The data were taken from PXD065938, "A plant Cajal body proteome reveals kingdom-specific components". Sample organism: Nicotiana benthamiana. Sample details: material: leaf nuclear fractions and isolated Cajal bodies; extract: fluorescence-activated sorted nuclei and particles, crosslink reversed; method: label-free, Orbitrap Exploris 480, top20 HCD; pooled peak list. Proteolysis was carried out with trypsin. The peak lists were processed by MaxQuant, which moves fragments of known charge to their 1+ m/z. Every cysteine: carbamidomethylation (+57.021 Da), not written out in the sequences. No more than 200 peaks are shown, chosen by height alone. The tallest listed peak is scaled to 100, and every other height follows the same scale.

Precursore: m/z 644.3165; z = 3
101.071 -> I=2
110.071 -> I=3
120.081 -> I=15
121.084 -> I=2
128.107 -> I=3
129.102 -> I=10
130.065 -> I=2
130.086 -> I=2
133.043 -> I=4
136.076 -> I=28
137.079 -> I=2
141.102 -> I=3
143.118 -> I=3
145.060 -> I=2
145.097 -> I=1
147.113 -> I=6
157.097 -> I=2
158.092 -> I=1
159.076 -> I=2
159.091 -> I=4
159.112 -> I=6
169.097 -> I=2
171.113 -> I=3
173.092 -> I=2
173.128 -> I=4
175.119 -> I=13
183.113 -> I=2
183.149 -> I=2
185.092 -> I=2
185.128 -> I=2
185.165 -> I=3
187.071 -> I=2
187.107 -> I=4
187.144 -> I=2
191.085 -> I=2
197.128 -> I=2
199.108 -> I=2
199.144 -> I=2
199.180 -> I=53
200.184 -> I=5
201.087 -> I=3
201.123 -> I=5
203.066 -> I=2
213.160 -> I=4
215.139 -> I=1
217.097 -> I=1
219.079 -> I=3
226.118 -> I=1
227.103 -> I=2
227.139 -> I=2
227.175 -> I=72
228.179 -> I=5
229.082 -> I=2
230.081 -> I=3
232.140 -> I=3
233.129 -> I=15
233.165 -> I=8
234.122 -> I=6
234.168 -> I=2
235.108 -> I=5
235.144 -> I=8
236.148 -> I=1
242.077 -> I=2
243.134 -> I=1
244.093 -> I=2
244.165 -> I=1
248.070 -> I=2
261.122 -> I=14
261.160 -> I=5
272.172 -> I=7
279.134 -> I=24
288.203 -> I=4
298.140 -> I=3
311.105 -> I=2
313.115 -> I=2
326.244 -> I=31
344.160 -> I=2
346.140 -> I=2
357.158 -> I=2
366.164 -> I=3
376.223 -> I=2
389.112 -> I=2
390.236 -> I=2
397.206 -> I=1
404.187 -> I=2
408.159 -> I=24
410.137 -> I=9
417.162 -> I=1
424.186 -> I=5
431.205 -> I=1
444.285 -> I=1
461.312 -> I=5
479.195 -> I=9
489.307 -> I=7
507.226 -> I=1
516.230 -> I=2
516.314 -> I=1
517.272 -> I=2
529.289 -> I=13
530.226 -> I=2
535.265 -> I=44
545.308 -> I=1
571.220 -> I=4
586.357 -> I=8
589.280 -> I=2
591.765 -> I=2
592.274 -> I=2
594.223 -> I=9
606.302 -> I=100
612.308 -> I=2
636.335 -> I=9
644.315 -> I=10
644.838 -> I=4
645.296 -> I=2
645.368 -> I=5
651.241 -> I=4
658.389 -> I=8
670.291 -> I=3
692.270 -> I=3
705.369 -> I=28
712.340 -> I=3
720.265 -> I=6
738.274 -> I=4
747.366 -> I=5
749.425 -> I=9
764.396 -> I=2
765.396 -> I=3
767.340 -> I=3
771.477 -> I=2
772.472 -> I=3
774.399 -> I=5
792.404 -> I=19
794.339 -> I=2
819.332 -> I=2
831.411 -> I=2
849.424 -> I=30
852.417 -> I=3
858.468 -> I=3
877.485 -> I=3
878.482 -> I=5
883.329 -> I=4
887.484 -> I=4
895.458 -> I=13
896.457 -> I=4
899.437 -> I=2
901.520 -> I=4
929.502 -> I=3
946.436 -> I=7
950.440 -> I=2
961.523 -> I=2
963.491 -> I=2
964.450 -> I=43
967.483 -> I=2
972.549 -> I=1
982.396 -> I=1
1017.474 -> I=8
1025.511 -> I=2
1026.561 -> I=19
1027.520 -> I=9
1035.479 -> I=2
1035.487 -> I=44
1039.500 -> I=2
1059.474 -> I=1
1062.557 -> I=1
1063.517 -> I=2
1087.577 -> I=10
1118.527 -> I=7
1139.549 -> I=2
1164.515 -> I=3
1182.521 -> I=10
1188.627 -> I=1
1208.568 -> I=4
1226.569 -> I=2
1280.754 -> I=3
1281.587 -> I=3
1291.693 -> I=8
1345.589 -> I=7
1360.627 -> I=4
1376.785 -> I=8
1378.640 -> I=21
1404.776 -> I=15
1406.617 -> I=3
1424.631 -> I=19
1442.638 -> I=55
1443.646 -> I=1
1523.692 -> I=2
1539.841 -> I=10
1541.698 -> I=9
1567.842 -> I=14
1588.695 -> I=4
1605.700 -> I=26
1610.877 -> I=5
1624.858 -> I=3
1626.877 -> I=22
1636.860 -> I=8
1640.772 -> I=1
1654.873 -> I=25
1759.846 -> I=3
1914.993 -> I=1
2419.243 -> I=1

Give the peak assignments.
175.119 -> y1, 288.203 -> y2, 535.265 -> y4, 606.302 -> y5, 705.369 -> y6, 792.404 -> y7, 849.424 -> y8, 964.450 -> y9, 1035.487 -> y10, 1182.521 -> y11, 591.765 -> y11++, 1345.589 -> y12, 1442.638 -> y13, 1605.700 -> y14, 227.175 -> b2, 326.244 -> b3, 489.307 -> b4, 586.357 -> b5, 749.425 -> b6, 1139.549 -> b10, 1226.569 -> b11, 158.092 -> y1-NH3, 431.205 -> y3-NH3, 589.280 -> y5-NH3, 774.399 -> y7-H2O, 831.411 -> y8-H2O, 946.436 -> y9-H2O, 1017.474 -> y10-H2O, 1118.527 -> y11-CH4SO, 1164.515 -> y11-H2O, 1281.587 -> y12-CH4SO, 1378.640 -> y13-CH4SO, 1424.631 -> y13-H2O, 1541.698 -> y14-CH4SO, 1640.772 -> y15-CH4SO, 1208.568 -> b11-H2O, 199.180 -> a2, 461.312 -> a4, 644.315 -> precursor+++, 143.118 -> internal VA-CO, 145.060 -> internal GS, 159.076 -> internal AS, 159.112 -> internal SV-CO, 169.097 -> internal SV-H2O, 171.113 -> internal VA, 185.165 -> internal LV-CO, 187.071 -> internal AN[Deamidated], 187.107 -> internal SV, 191.085 -> internal M[Oxidation]A-CO, 213.160 -> internal LV, 219.079 -> internal M[Oxidation]A, 233.129 -> internal YP-CO, 244.093 -> internal AN[Deamidated]G, 248.070 -> internal SC, 261.122 -> internal YP, 311.105 -> internal YM[Oxidation], 376.223 -> internal LVY, 408.159 -> internal PYM[Oxidation], 424.186 -> internal YPY, 479.195 -> internal PYM[Oxidation]A, 571.220 -> internal YPYM[Oxidation], 594.223 -> internal PYM[Oxidation]AN[Deamidated], 651.241 -> internal PYM[Oxidation]AN[Deamidated]G, 133.043 -> imm C(cam), 136.076 -> imm Y, 137.079 -> imm Y 13C, 200.184 -> a2 13C, 228.179 -> b2 13C, 1443.646 -> y13 13C

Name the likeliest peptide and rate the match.
LLVYPYM[Oxidation]AN[Deamidated]GSVASCLR 0.99

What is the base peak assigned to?
That's y5 at m/z 606.302, in other words the last 5 residues (ASCLR), charge 1+.